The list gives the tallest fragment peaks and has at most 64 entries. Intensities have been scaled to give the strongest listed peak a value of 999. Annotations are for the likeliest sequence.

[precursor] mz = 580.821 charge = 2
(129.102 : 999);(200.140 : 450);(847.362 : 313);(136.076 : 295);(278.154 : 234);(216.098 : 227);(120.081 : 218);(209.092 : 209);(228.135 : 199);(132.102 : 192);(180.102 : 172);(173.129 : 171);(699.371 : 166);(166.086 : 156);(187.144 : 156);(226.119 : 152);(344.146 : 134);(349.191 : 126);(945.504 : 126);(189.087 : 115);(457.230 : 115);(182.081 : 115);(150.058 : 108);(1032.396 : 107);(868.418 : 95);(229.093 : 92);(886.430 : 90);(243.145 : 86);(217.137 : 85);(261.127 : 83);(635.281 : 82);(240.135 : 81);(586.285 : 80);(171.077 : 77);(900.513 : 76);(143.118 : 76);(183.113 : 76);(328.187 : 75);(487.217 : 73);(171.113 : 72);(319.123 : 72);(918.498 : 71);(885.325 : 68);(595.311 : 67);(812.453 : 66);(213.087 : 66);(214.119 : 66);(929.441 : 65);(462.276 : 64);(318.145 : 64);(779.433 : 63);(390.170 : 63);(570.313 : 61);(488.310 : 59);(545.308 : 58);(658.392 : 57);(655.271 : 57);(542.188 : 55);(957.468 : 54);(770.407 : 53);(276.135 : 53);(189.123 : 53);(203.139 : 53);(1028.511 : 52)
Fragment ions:
ion	m/z
y1	150.058
y2	278.154
y3	349.191
y4	462.276
y8	918.498
b2	243.145
b4	487.217
b5	586.285
b6	699.371
b7	812.453
y2-NH3	261.127
b2-NH3	226.119
Possible sequences:
1. NKEDVIIAKM, 99%
Modified residues: none; Chemical formula: C50H89N13O16S; Calculated mass: 1159.6271 Da; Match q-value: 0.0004; Measured neutral mass: 1159.627 Da

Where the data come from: Sample species: Caenorhabditis elegans. Sample details: strain: syp-4::ha(ie29); gfp::cosa-1(meIs8); genotype: HA-tagged SYP-4, GFP-tagged COSA-1; material: meiotic nuclei from germline; time: young adult (48 hours after L1); medium: peptone-enriched nematode growth medium with E. coli OP50; treatment: bait: anti-HA antibody (SYP-4::HA); extract: anti-HA immunoprecipitation, in-gel digestion. Enzymatic digestion was performed using chymotrypsin.